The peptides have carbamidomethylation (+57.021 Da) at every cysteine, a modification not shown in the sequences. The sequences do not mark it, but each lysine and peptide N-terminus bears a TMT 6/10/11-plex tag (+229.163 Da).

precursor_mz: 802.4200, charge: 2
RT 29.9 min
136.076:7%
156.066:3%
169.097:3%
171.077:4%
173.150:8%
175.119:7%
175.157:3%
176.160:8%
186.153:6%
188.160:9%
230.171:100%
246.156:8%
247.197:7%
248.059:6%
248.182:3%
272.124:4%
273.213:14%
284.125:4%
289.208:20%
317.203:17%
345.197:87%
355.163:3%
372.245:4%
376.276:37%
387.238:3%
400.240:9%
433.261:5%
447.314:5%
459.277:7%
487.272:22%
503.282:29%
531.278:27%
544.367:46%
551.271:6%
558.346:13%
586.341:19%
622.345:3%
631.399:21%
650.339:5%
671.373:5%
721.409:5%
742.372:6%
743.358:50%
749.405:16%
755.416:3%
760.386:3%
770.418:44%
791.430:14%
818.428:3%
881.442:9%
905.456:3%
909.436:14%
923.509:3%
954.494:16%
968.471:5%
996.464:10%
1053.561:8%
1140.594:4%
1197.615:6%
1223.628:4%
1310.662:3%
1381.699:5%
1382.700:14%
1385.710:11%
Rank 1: SM[Oxidation]SVYCSPAK
Estimated probability: 99%
PTMs: oxidation on M2
Mass error: +6.4 ppm
Explained intensity: 52%
Bond coverage: 9 of 9
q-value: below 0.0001
Source protein: Sarcoplasmic/endoplasmic reticulum calcium ATPase 1 (Atp2a1, Q8R429)
Precursor neutral mass: 1602.825 Da
Fragment matches:
Y immonium: 136.076
whole tag: 230.171
a1: 289.208
b1: 317.203
y1: 376.276
b2-CH4SO: 400.240
y2: 447.314
b3-CH4SO: 487.272
y3: 544.367
b3: 551.271
b4-CH4SO: 586.341
a4: 622.345
y4: 631.399
b4: 650.339
b5-CH4SO: 749.405
precursor-CH4SO^2+: 770.418
y5: 791.430
b6-CH4SO: 909.436
y6: 954.494
b7-CH4SO: 996.464
y7: 1053.561
y8: 1140.594
y9-CH4SO: 1223.628

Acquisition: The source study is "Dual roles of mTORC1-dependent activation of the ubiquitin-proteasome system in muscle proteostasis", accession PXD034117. Sample source (organism): Mus musculus. Sample details: material: skeletal muscle. Digestion of the proteins employed trypsin. The experiment used Q Exactive HF as its mass spectrometer.